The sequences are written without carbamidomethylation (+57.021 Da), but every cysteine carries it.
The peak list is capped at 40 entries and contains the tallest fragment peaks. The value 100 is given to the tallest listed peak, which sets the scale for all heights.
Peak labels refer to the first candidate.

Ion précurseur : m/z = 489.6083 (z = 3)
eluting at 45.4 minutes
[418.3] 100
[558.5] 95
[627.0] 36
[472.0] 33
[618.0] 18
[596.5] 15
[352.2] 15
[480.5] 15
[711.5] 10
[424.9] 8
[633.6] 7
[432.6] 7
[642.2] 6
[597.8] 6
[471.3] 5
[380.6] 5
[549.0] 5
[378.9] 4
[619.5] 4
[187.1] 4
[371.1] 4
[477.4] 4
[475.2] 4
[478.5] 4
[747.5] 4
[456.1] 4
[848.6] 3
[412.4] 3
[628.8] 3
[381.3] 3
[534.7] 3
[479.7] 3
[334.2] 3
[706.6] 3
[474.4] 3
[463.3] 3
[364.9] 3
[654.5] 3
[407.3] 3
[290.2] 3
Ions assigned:
* 418.3 = y(12)^3+
* 558.5 = y(11)^2+
* 627.0 = y(12)^2+
* 618.0 = y(12)-H2O^2+
* 352.2 = b(3)
* 711.5 = y(7)
* 424.9 = y(8)^2+
* 642.2 = b(13)^2+
* 549.0 = b(11)^2+
* 378.9 = b(7)^2+
* 619.5 = b(6)
* 371.1 = y(3)
* 848.6 = y(8)
* 474.4 = y(9)^2+
* 654.5 = y(6)
* 407.3 = b(8)^2+
ID: TLHPAVHGGILADR(+10) (firm, 99%)
Modified residues: a heavy SILAC label on R14; Chemical formula: C58[13C]6H105N17[15N]4O18; Calculated mass: 1465.8029 Da; Precursor error: +0.1 ppm; Matched intensity: 68%; Cleavages seen: 8 of 13; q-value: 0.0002; Source protein: Bifunctional purine biosynthesis protein PurH (purH, A6QFT1); Location: 64-77; Taxon: Staphylococcus aureus; Measured neutral mass: 1465.803 Da

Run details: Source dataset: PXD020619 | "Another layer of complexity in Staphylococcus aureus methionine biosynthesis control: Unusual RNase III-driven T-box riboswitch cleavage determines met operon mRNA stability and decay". Sampled organism(s): Staphylococcus aureus subsp. aureus str. Newman. Enzyme: trypsin. Frag. method: CID. Low-resolution MS/MS; allow 0.5 m/z on fragment masses.